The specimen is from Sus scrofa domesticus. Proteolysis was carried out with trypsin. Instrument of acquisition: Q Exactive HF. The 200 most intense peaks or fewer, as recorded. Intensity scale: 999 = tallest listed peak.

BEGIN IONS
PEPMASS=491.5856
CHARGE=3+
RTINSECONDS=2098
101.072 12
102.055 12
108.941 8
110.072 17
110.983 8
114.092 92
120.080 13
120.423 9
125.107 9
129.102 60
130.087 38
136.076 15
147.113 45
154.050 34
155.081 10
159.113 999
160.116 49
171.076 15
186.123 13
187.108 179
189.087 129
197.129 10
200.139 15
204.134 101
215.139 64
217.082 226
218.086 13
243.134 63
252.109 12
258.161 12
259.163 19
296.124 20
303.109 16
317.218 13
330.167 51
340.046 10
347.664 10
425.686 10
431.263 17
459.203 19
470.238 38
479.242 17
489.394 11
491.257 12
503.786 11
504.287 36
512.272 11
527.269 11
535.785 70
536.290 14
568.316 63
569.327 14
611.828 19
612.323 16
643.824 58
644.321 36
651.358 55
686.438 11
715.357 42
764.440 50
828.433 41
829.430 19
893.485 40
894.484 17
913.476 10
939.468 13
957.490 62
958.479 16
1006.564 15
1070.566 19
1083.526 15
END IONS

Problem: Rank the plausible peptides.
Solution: SVSEIQ[Deamidated]LM[Oxidation]HNLGK - secure

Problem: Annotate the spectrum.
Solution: 147.11 y1; 204.13 y2; 317.22 y3; 159.11 y3(2+); 431.26 y4; 568.32 y5; 715.36 y6; 828.43 y7; 957.49 y8; 479.24 y8(2+); 1070.57 y9; 535.79 y9(2+); 643.82 y11(2+); 187.11 b2; 129.10 y1-18; 130.09 y1-17; 186.12 y2-18; 651.36 y6-64; 764.44 y7-64; 893.49 y8-64; 1006.56 y9-64; 503.79 y9-64(2+); 527.27 y9-17(2+); 611.83 y11-64(2+); 189.09 internal-SE-28; 215.14 internal-EI-28; 217.08 internal-SE; 243.13 internal-EI; 252.11 internal-HN; 330.17 internal-SEI; 102.06 imm(E); 110.07 imm(H); 218.09 internal-SE iso1; 536.29 y9(2+) iso1; 644.32 y11(2+) iso1; 829.43 y7 iso1; 894.48 y8-64 iso1